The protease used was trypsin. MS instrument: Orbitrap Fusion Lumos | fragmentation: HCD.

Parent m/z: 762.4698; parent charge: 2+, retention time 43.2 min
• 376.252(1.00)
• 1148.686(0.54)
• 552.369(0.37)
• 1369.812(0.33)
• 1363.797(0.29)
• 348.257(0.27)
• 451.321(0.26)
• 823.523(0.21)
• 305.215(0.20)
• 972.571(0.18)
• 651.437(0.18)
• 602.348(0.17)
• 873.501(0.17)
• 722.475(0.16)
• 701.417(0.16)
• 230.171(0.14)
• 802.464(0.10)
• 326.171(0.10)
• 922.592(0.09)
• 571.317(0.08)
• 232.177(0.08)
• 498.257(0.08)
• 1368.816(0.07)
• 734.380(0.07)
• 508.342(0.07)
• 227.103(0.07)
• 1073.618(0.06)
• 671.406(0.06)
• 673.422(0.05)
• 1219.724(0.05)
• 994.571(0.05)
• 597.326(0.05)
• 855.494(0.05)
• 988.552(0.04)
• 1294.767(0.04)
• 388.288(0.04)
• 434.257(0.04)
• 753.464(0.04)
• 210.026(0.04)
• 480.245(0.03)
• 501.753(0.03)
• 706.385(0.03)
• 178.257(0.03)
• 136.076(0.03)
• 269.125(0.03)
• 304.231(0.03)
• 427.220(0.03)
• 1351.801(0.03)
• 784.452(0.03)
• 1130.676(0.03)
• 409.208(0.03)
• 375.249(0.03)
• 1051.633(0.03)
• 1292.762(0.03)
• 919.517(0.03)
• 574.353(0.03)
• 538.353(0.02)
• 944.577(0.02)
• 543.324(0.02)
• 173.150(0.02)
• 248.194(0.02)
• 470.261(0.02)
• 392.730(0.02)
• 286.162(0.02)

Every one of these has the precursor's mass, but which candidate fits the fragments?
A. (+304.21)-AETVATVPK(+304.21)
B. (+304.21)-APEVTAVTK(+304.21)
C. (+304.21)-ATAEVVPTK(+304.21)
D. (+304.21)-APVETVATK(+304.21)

Option B. Number of matched b and y ions: 4 for A, 15 for B, 6 for C and 11 for D.

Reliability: very high
Matched peaks:
int PE 227.103
tag ion 305.215
int PEV 326.171
a1 348.257
b1 376.252
int PEVT 427.220
y1 451.321
int PEVTA 498.257
y2 552.369
a3 574.353
int PEVTAV 597.326
b3 602.348
y3 651.437
a4 673.422
b4 701.417
y4 722.475
parent-H2O++ 753.464
b5-H2O 784.452
b5 802.464
y5 823.523
b6-H2O 855.494
b6 873.501
y6 922.592
a7 944.577
b7 972.571
y7 1051.633
b8 1073.618
y8-H2O 1130.676
y8 1148.686